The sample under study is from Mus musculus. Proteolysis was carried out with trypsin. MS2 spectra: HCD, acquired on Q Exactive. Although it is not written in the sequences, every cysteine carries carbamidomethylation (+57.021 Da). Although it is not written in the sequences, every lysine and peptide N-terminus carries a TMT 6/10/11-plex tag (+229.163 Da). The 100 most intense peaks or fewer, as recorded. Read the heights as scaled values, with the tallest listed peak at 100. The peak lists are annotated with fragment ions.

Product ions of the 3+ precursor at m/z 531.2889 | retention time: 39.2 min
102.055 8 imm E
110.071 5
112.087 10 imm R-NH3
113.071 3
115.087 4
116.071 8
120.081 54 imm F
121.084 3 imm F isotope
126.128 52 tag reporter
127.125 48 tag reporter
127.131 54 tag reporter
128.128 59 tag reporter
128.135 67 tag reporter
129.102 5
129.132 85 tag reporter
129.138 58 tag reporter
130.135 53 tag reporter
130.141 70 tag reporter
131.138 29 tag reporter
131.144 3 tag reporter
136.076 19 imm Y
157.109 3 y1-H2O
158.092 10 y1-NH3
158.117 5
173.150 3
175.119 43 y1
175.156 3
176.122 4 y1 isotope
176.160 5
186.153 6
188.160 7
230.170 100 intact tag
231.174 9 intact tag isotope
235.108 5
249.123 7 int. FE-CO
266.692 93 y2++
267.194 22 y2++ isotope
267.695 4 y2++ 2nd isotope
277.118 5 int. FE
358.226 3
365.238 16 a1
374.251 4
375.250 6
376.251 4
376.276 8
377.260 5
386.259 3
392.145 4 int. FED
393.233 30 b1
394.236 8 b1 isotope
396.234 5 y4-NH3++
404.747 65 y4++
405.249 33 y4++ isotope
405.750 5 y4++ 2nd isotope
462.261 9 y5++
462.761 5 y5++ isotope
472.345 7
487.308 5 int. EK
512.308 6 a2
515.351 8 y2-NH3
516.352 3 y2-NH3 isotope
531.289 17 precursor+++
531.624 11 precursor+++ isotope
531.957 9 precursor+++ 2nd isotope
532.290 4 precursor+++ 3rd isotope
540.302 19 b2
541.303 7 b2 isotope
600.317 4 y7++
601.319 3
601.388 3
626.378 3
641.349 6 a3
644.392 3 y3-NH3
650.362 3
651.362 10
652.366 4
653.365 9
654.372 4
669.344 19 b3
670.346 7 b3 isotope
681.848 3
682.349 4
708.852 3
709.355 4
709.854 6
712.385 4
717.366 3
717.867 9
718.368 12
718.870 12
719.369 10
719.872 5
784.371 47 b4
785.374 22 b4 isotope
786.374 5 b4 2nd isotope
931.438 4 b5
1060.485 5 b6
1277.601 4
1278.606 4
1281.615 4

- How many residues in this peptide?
  8 residues in total.

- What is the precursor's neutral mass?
  Take the m/z, subtract 1.00728, multiply what remains by 3, and you get 1590.845 Da.

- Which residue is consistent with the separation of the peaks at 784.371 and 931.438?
  The peaks are 147.067 apart, matching phenylalanine (F) with residue mass 147.068.

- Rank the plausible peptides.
  YFEDFEKR
Estimated confidence: firm, 99%

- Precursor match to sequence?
  Calculated m/z: 531.2889; error: +0.1 ppm.